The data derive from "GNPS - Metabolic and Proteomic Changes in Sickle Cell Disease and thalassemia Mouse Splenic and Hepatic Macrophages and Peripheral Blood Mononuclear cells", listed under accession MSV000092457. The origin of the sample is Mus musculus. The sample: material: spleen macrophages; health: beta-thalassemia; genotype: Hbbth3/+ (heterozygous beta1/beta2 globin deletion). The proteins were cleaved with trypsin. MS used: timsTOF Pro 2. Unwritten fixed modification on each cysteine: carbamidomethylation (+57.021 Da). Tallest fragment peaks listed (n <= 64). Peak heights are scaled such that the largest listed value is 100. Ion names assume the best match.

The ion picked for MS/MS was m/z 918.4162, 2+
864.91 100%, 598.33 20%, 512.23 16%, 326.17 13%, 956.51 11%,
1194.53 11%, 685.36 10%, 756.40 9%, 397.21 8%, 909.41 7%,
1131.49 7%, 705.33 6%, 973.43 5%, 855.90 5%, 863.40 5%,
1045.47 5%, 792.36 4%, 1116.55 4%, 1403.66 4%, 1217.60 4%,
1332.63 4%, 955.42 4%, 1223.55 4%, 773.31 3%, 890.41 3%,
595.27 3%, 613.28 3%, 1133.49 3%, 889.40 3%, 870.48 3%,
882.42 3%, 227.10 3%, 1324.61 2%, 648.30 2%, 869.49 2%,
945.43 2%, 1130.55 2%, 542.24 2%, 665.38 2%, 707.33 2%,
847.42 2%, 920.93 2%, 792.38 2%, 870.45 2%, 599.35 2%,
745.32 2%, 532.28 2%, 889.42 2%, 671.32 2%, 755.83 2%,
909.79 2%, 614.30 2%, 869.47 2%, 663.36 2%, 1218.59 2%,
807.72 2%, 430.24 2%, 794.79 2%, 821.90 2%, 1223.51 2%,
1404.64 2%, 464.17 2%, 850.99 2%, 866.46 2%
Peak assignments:
ion	m/z
y(6)	705.33
y(7)	792.36
y(8)	863.40
y(11)	1223.55
y(12)	1324.61
y(14)^2	755.83
b(2)	227.10
b(3)	326.17
b(4)	397.21
b(5)	512.23
b(6)	613.28
b(7)	773.31
b(9)	973.43
b(11)	1131.49
b(6)-18	595.27
b(9)-18	955.42
a(7)	745.32
a(9)	945.43
precursor-18^2	909.41
Possible peptides:
- PEVADTCSLASP(ox)ASVCR (more likely than not, 70%)
Observed mass: 1834.818 Da